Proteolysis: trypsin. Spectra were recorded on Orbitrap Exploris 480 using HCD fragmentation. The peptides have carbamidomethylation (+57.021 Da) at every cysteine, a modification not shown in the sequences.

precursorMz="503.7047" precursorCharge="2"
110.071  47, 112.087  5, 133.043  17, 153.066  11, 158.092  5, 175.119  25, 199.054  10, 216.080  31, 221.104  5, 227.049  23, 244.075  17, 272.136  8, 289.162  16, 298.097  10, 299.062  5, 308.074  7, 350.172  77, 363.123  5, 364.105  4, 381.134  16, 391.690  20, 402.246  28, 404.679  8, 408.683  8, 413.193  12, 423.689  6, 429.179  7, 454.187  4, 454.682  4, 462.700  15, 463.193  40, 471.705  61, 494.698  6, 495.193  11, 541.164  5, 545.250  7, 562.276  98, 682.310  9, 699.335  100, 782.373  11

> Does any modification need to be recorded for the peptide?
Yes, this peptide has oxidation on M2.

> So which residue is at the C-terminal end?
Arginine, written R.

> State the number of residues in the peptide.
The peptide is 7 residues long.

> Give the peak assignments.
y1 175.119
y2 289.162
y3 402.246
y4 562.276
y5 699.335
y5++ 350.172
y6++ 423.689
b2 308.074
y1-NH3 158.092
y2-NH3 272.136
y4-NH3 545.250
y5-NH3 682.310
y6-CH4SO 782.373
y6-CH4SO++ 391.690
b2-CH4SO 244.075
b3-CH4SO 381.134
b4-CH4SO 541.164
a1 133.043
parent-CH4SO++ 471.705
parent-H2O++ 494.698
parent-NH3++ 495.193
internal HC 298.097
Imm-H 110.071
Imm-R-NH3 112.087

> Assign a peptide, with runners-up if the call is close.
CM(+15.99)HCINR
Conf.: firm